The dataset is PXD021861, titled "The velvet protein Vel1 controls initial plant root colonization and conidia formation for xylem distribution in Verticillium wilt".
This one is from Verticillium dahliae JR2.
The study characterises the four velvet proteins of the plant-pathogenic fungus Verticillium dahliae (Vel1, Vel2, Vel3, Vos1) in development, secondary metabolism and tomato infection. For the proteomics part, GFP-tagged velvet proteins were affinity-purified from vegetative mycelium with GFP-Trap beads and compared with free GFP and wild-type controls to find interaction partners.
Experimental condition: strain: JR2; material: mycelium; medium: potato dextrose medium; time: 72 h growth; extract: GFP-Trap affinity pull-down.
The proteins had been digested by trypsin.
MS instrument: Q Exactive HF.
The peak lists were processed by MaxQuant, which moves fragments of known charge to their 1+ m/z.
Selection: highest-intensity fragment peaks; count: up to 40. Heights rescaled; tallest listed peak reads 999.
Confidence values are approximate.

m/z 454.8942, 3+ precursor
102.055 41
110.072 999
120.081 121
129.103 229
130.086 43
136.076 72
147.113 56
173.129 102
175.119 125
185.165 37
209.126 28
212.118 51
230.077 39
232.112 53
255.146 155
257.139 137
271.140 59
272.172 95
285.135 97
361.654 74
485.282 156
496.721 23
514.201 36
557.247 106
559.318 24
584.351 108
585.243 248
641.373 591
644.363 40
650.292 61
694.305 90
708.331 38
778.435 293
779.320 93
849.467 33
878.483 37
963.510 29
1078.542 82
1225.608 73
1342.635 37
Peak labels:
y1	175.119
y2	272.172
y4	485.282
y5	584.351
y6	641.373
y7	778.435
y8	849.467
y9	963.510
y10	1078.542
y11	1225.608
b2	285.135
b4	514.201
b5	585.243
b6(2+)	361.654
b7	779.320
b9(2+)	496.721
y2-NH3	255.146
a2	257.139
a5	557.247
N[Deamidated]N internal	230.077
GVN internal	271.140
imm H	110.072
imm F	120.081
Proposed peptide: HFN[Deamidated]NAHGVNVPR
Probability correct: 85%
Alternatives: HFNN[Deamidated]AHGVNVPR [10%]
The peaks do not settle the modification site.
Precursor error: +1.4 ppm; Share of listed intensity explained: 78%; Cleavages seen: 11 of 11; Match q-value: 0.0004; Precursor neutral mass: 1361.661 Da; Order not fixed by the main ion series: none